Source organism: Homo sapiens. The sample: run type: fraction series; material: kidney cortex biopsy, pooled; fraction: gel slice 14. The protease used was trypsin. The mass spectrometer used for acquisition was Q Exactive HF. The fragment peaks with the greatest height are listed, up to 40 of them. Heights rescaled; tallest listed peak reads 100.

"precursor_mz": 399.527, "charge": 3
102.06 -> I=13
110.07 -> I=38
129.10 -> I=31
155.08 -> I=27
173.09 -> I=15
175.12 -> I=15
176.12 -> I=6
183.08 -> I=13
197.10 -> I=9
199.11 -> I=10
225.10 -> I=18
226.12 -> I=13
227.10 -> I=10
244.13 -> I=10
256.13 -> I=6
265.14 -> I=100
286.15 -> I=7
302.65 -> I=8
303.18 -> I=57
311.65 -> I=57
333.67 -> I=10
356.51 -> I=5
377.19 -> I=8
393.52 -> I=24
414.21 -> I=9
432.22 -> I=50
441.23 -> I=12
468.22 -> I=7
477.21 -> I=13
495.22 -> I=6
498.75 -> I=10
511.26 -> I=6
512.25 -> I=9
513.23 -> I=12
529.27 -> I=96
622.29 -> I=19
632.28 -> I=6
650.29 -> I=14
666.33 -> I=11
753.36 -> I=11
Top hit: EADKSHPEQR (99%)
Mods: none
Calculated monoisotopic mass: 1195.5582 Da
Backbone bonds with an ion: 9 of 9
Protein match: Na(+)/H(+) exchange regulatory cofactor NHE-RF1 (NHERF1, O14745)
Position in protein: 139-148
Order not shown by the fragments: none
Assignments:
102.06 -> I=13 [a1]
110.07 -> I=38 [imm(H)]
129.10 -> I=31 [none]
155.08 -> I=27 [none]
173.09 -> I=15 [a2]
175.12 -> I=15 [y1]
176.12 -> I=6 [none]
183.08 -> I=13 [b2-H2O]
197.10 -> I=9 [int SH-CO]
199.11 -> I=10 [int PE-CO]
225.10 -> I=18 [int SH]
226.12 -> I=13 [none]
227.10 -> I=10 [int PE]
244.13 -> I=10 [int DK]
256.13 -> I=6 [y4-H2O^2]
265.14 -> I=100 [y4^2]
286.15 -> I=7 [y2-NH3]
302.65 -> I=8 [none]
303.18 -> I=57 [y2]
311.65 -> I=57 [none]
333.67 -> I=10 [y5^2]
356.51 -> I=5 [y9^3]
377.19 -> I=8 [y6^2]
393.52 -> I=24 [prec-H2O^3]
414.21 -> I=9 [y3-H2O]
432.22 -> I=50 [y3]
441.23 -> I=12 [y7^2]
468.22 -> I=7 [int DKSH]
477.21 -> I=13 [none]
495.22 -> I=6 [none]
498.75 -> I=10 [y8^2]
511.26 -> I=6 [y4-H2O]
512.25 -> I=9 [y4-NH3]
513.23 -> I=12 [b5-H2O]
529.27 -> I=96 [y4]
622.29 -> I=19 [none]
632.28 -> I=6 [none]
650.29 -> I=14 [b6-H2O]
666.33 -> I=11 [y5]
753.36 -> I=11 [y6]